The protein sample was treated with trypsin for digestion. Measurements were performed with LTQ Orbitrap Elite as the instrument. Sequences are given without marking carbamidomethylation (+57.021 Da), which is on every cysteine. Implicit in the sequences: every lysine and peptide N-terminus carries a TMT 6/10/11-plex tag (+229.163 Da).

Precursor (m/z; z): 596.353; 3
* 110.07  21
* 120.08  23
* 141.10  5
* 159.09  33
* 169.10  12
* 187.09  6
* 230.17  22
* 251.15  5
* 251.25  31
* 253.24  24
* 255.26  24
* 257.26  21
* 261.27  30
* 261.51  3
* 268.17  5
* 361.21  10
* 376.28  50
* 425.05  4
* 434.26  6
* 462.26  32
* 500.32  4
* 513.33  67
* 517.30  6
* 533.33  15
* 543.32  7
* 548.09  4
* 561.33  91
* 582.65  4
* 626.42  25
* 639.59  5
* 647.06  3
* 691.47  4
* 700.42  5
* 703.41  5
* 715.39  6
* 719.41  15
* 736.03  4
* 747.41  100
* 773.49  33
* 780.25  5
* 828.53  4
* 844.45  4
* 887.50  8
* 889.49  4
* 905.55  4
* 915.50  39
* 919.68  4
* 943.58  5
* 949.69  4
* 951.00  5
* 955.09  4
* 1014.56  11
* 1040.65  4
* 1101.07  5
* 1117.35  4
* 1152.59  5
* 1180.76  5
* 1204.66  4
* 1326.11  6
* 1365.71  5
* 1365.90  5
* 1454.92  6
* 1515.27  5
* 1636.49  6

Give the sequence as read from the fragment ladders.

The precursor ion (m/z 596.353, charge 3+) has a neutral mass of 1786.037 Da.

y ladder as read from the C-terminus, with water plus a proton (19.018) as the base:
y1 376.28: +357.26 = K(+229.16)
y2 513.33: +137.05 = H
y3 626.42: +113.09 = L/I
y4 773.49: +147.07 = F
y6 943.58: +170.09 = a gap that may be A + V, or G + L/I (this step gives no order)
y7 1040.65: +97.07 = P
From the end of the y ladder to the whole peptide (MH+): 746.39 = a gap, left open

b ions read from the N-terminal end; the starting point is a proton (1.007):
b1 361.21: +360.20 = M with the terminal +229.16
b2 462.26: +101.05 = T
b3 561.33: +99.07 = V
b4 747.41: +186.08 = W
b5 844.45: +97.04 = P
b6 915.50: +71.05 = A
b7 1014.56: +99.06 = V

The peptide in the match is MTVWPAVFLHK, at 1786.037 Da by calculation. Note that the steps do not separate L from I.

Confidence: confident, 99%
Identified fragments: 110.07: H immonium; 120.08: F immonium; 141.10: PA-CO internal; 159.09: W immonium; 169.10: PA internal; 230.17: cleaved tag; 251.15: LH internal; 268.17: PAV internal; 361.21: b1; 376.28: y1; 434.26: a2; 462.26: b2; 513.33: y2; 533.33: a3; 543.32: b3-H2O; 561.33: b3; 626.42: y3; 719.41: a4; 747.41: b4; 773.49: y4; 844.45: b5; 887.50: a6; 915.50: b6; 943.58: y6; 1014.56: b7; 1040.65: y7